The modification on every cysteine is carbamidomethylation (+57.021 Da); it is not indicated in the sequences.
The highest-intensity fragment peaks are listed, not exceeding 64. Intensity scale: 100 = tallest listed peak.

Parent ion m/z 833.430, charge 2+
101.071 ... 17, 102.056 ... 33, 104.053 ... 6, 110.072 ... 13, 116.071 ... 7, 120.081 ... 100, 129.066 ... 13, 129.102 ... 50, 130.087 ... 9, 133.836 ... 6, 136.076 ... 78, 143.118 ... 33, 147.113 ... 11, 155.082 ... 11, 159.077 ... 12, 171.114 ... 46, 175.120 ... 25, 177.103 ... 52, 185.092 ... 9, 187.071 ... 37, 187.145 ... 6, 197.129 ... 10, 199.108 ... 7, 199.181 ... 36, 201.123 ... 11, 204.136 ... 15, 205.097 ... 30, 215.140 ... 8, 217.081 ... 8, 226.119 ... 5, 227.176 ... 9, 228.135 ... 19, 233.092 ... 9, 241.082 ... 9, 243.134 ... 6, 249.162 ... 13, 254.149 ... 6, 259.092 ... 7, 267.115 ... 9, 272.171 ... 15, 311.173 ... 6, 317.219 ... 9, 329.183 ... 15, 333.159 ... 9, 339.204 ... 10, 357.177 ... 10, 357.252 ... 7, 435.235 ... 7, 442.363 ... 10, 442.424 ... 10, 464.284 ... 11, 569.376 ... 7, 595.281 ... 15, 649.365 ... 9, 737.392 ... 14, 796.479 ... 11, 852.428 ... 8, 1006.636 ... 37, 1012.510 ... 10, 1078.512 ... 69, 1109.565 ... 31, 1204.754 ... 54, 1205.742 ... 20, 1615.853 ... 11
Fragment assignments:
101.071: imm. Q
102.056: imm. E
120.081: imm. F
129.102: y(1)-H2O
130.087: y(1)-NH3
143.118: a(2)
147.113: y(1)
171.114: b(2)
204.136: y(2)
228.135: b(3)
317.219: y(3)
329.183: a(4)
333.159: int FGQ
357.177: b(4)
464.284: y(4)
649.365: y(6)
1012.510: y(9)
1109.565: y(10)
Sequence: GLGEISPSEFGQFIGK - 99%
Molecular formula: C76H116N18O24
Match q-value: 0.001
Precursor neutral mass: 1664.845 Da
Stretches of unproven order: G1-L2, I5-S6, S8-F10, G11-Q12

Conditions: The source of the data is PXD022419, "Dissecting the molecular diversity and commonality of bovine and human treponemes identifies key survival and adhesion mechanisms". The sample: organism: Treponema sp. T19; material: cell pellet. Protein cleavage by trypsin. Instrument for these spectra: Q Exactive.